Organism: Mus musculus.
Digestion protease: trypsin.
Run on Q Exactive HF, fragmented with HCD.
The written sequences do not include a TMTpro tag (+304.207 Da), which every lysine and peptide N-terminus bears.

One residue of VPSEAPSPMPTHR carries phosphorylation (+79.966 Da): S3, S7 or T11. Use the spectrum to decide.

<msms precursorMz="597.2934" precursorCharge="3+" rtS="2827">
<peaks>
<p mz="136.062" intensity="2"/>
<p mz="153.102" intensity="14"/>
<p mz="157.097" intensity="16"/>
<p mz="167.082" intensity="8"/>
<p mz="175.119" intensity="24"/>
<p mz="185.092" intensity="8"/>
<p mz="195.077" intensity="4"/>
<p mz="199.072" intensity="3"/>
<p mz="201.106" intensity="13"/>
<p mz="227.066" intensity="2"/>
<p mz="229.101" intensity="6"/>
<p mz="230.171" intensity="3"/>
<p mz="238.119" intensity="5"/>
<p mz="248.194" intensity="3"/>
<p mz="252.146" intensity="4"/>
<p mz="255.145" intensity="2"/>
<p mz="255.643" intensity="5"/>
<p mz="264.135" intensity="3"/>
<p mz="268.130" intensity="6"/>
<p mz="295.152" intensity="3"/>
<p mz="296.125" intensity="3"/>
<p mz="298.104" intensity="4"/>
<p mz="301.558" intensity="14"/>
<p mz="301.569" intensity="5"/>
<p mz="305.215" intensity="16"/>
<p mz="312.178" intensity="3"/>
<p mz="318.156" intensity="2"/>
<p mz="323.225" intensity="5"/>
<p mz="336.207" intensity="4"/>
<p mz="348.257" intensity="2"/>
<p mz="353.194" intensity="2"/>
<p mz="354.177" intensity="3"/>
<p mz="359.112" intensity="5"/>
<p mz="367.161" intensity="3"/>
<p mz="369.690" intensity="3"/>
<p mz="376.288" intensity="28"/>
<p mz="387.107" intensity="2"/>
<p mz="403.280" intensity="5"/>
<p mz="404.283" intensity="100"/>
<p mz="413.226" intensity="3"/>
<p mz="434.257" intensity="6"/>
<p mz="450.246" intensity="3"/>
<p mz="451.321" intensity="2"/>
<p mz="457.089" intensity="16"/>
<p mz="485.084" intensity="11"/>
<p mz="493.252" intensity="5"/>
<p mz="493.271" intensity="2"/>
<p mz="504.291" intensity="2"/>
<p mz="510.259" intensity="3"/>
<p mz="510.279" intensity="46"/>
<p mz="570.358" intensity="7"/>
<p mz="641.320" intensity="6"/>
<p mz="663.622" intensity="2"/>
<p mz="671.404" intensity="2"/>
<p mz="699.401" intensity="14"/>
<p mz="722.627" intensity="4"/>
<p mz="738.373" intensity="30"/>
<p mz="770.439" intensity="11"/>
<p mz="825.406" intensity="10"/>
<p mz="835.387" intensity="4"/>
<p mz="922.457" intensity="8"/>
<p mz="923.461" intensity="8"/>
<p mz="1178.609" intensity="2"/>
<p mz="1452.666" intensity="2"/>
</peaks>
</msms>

For y7 at 825.406 and y8 at 922.457, S3 gives a match and placement on S7 gives none. Judged by y4 at 510.279, y6 at 738.373 and y7 at 825.406, the fit is to S3 and not to T11. The modification resides on S3; written in full, VPS(+79.97)EAPSPMPTHR.

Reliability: high
Annotation:
157.10  int PS-CO
167.08  int PS-H2O
175.12  y1
185.09  int PS
201.11  int PM-CO
229.10  int PM
255.64  y4++
295.15  y2-NH3
305.22  cleaved tag
312.18  y2
369.69  y6++
376.29  a1
404.28  b1
413.23  y3
493.25  y4-NH3
510.28  y4
570.36  b3-H3PO4
641.32  y5
699.40  b4-H3PO4
738.37  y6
770.44  b5-H3PO4
825.41  y7
922.46  y8
923.46  y8 13C